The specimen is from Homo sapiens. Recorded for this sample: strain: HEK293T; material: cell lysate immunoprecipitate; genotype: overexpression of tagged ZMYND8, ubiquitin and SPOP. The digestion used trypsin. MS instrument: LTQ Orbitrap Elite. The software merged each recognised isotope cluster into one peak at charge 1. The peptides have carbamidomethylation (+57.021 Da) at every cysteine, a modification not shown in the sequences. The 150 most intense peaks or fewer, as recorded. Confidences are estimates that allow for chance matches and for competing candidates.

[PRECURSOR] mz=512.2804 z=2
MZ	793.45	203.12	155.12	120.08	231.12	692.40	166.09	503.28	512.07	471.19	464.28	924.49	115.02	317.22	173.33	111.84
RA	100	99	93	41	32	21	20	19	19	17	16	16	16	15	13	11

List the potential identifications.
VMTLDFLGK (prob. 99%)

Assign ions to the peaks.
120.08 = immonium F, 203.12 = a2, 231.12 = b2, 317.22 = y3, 464.28 = y4, 503.28 = precursor-H2O++, 692.40 = y6, 793.45 = y7, 924.49 = y8

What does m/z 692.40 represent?
The ion observed at m/z 692.40 is y6. It represents the last 6 residues (LDFLGK), charge 1+.